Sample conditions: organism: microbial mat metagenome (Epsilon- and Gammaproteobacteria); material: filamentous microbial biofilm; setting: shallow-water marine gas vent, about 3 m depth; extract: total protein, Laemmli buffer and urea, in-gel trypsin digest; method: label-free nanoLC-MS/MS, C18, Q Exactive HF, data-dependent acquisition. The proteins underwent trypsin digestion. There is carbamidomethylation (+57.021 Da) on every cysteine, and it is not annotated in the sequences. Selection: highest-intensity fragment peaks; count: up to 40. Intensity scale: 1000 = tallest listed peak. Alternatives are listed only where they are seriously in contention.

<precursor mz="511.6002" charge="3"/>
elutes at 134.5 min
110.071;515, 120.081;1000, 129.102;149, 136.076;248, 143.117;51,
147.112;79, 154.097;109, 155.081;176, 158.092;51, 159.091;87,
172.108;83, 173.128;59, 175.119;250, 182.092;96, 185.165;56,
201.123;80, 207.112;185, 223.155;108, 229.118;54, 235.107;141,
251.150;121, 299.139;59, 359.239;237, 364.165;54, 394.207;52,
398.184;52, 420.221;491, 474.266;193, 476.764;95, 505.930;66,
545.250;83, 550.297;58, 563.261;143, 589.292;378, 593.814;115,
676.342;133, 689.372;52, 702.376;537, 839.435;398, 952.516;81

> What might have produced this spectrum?
QAFSFIHIDDLAR
Certainty: 0.99

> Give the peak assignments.
120.081  F immonium
702.376  y(6)+
110.071  H immonium
420.221  y(7)++
839.435  y(7)+
589.292  y(5)+
175.119  y(1)+
359.239  y(3)+
474.266  y(4)+
207.112  int(FS-CO)
563.261  b(5)-H2O+
235.107  int(FS)
676.342  b(6)-H2O+
251.150  int(IH)
593.814  y(10)++
223.155  int(IH-CO)
182.092  b(2)-H2O+
476.764  y(8)++
172.108  a(2)+
952.516  y(8)+
201.123  int(ID-CO)
550.297  y(9)++
229.118  int(ID)
158.092  y(1)-NH3+